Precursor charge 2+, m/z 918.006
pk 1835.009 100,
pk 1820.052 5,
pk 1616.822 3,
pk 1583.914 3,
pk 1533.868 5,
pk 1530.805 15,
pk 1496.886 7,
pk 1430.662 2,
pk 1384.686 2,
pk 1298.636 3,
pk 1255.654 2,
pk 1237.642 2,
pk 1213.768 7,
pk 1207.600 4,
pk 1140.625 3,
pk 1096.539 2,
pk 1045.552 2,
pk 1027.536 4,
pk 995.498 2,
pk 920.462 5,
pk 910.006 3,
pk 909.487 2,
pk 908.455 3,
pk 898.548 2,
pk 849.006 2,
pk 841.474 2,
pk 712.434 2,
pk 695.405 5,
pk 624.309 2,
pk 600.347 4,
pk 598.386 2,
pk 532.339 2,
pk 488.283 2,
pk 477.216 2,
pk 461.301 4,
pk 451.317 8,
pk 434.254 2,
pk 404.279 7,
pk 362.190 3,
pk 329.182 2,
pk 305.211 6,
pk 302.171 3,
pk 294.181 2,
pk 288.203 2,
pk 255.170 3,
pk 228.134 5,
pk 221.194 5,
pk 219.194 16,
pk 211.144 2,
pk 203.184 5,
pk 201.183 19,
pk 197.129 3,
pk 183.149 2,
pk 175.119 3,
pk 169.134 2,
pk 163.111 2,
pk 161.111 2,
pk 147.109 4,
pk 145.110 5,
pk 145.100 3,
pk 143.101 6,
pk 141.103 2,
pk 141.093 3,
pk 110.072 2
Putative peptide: FK(itraq8)DLGEENFK(itraq8) - probable
Modified residues: an iTRAQ 8-plex tag on K2 and an iTRAQ 8-plex tag on K10
Formula: C70[13C]14H131N19[15N]2O24
Calculated monoisotopic mass: 1834.0086 Da
Cleavages seen: 7 of 9
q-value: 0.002
Protein's organism: Homo sapiens
Observed mass: 1833.997 Da
Stretches of unproven order: F1-K2, G5-E6
What each peak is: precursor 1835.009 | y1 451.317 | cleaved tag 305.211 | b3 695.405 | y6 1027.536 | y7 1140.625 | precursor-NH3++ 909.487 | y3 712.434 | y2 598.386 | b8 1237.642 | b9 1384.686 | y4 841.474 | y8 1255.654

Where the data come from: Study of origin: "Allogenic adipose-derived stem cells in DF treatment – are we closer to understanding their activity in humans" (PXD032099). The sample material stems from Homo sapiens. Sample conditions: material: wound scraping; clinical group: neuropathic diabetic foot ulcer. Cleavage enzyme: trypsin. Run on Q Exactive. Charge deconvolution was applied to those fragments whose charge was readable.